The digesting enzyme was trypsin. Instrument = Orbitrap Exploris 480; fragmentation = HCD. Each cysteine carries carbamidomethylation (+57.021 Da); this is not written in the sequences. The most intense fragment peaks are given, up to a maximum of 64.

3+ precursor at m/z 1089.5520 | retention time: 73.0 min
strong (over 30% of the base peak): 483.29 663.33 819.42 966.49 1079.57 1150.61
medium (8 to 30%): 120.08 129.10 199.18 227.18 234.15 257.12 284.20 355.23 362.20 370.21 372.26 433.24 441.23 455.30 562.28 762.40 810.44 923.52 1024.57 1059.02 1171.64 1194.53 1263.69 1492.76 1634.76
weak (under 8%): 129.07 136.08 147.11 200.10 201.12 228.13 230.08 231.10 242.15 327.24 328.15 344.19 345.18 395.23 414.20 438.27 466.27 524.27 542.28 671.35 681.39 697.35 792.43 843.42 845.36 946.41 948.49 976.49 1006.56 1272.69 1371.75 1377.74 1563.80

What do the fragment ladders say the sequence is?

The precursor appears at m/z 1089.5520 with charge 3+; its neutral mass is 3265.634 Da.

Starting from water plus a proton (19.018), the y series reads from the C-terminus:
y1 147.11: +128.09 = K
y2 234.15: +87.04 = S
y3 362.20: +128.05 = Q
y4 433.24: +71.04 = A
y5 562.28: +129.04 = E
y6 663.33: +101.05 = T
y7 762.40: +99.07 = V
y8 819.42: +57.02 = G
y9 966.49: +147.07 = F
y10 1079.57: +113.08 = L/I
y11 1150.61: +71.04 = A
y12 1263.69: +113.08 = L/I
y13 1377.74: +114.05 = N
y14 1492.76: +115.02 = D
y15 1563.80: +71.04 = A
From the final y ion to the whole peptide (MH+): 1702.84 = an open gap

For the b series, read from the N-terminus and start from a proton (1.007):
b2 227.18: +226.17 = tentatively L/I + L/I
b3 284.20: +57.02 = G
b4 355.23: +71.03 = A
b5 483.29: +128.06 = Q
b7 681.39: +198.10 = perhaps P + T (order unknown)
b8 810.44: +129.05 = E
b9 923.52: +113.08 = L/I
b10 1024.57: +101.05 = T
b11 1171.64: +147.07 = F
b12 1272.69: +101.05 = T

Joining the ladders at b 1272.69 and y 1563.80: 431.16 = an open gap

That gives <226.17>GAQ<198.10>ELTFT<431.16>ADNLALFGVTEAQSK; these steps do not settle the rest. L stands for leucine or isoleucine, which have the same mass.

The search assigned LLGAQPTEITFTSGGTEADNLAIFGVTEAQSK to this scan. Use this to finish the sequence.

LL accounts for the 226.17 gap (calc. 226.168).
PT accounts for the 198.10 gap (calc. 198.100).
SGGTE accounts for the 431.16 gap (calc. 431.165).
Peptide mass: 3265.635 Da (calculated).

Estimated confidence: 99%
Fragment assignments: immonium F (120.08), int GA (129.07), y1-H2O+ (129.10), y1+ (147.11), a2+ (199.18), int AQ (200.10), int VT (201.12), b2+ (227.18), int NL (228.13), int DN (230.08), int TE (231.10), y2+ (234.15), int LGA (242.15), int GAQ (257.12), b3+ (284.20), a4+ (327.24), int PTE (328.15), y3-H2O+ (344.19), y3-NH3+ (345.18), b4+ (355.23), y3+ (362.20), int LGAQ (370.21), int ADNL (414.20), y4+ (433.24), int PTEI (441.23), a5+ (455.30), b5-NH3+ (466.27), b5+ (483.29), int PTEIT (542.28), y5+ (562.28), y6+ (663.33), b7+ (681.39), y7+ (762.40), b8-H2O+ (792.43), b8+ (810.44), y8+ (819.42), b9+ (923.52), y9+ (966.49), b10-H2O+ (1006.56), b10+ (1024.57), y10+ (1079.57), y11+ (1150.61), b11+ (1171.64), y12+ (1263.69), b12+ (1272.69), y13+ (1377.74), y14+ (1492.76), y15+ (1563.80)